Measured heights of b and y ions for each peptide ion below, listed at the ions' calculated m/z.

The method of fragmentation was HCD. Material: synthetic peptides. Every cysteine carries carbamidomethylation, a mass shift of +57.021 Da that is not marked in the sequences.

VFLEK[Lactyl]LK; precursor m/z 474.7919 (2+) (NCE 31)
peak 147.1128 / 80 y1; peak 247.1441 / 369 b2; peak 260.1969 / 83 y2; peak 295.1814 / 11 y4++; peak 345.1971 / 17 b5++
peak 351.7234 / 31 y5++; peak 360.2282 / 27 b3; peak 460.3130 / 186 y3; peak 489.2708 / 12 b4; peak 589.3555 / 330 y4
peak 689.3868 / 3 b5; peak 702.4396 / 1000 y5; peak 802.4709 / 4 b6; peak 849.5081 / 409 y6

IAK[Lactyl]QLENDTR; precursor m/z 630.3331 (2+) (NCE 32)
peak 175.1190 / 188 y1; peak 185.1284 / 238 b2; peak 276.1666 / 905 y2; peak 317.6432 / 1 y5++; peak 385.2445 / 566 b3
peak 391.1936 / 69 y3; peak 438.2145 / 9 y7++; peak 505.2365 / 219 y4; peak 513.3031 / 124 b4; peak 538.2725 / 306 y8++
peak 543.2773 / 26 b9++; peak 573.7911 / 35 y9++; peak 626.3872 / 31 b5; peak 634.2791 / 531 y5; peak 747.3632 / 929 y6
peak 755.4298 / 17 b6; peak 869.4727 / 7 b7; peak 875.4218 / 1000 y7; peak 984.4996 / 5 b8; peak 1075.5378 / 371 y8
peak 1085.5474 / 5 b9; peak 1146.5750 / 245 y9

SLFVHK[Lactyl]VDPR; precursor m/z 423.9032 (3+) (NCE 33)
peak 175.1190 / 228 y1; peak 201.1234 / 56 b2; peak 272.1717 / 1000 y2; peak 387.1987 / 17 y3; peak 412.2247 / 10 y6++
peak 584.3191 / 67 b5; peak 686.3832 / 29 y5; peak 823.4421 / 35 y6

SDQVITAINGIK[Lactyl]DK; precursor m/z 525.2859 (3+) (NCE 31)
peak 147.1128 / 324 y1; peak 203.0663 / 170 b2; peak 231.6316 / 12 y3++; peak 262.1397 / 142 y2; peak 316.6843 / 14 y5++
peak 331.1248 / 428 b3; peak 430.1932 / 203 b4; peak 430.2478 / 111 y7++; peak 462.2558 / 712 y3; peak 516.2902 / 26 y9++
peak 543.2773 / 159 b5; peak 575.3399 / 144 y4; peak 632.3614 / 456 y5; peak 644.3250 / 166 b6; peak 686.3958 / 122 y12++
peak 715.3621 / 91 b7; peak 746.4043 / 1000 y6; peak 828.4462 / 6 b8; peak 859.4883 / 56 y7; peak 930.5255 / 61 y8
peak 999.5106 / 10 b10

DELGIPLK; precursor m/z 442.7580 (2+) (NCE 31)
peak 147.1128 / 455 y1; peak 245.0768 / 661 b2; peak 260.1969 / 113 y2; peak 320.7232 / 9 y6++; peak 357.2496 / 1000 y3
peak 358.1609 / 52 b3; peak 415.1823 / 86 b4; peak 470.3337 / 93 y4; peak 527.3552 / 468 y5; peak 625.3192 / 22 b6
peak 640.4392 / 582 y6; peak 738.4033 / 17 b7; peak 769.4818 / 6 y7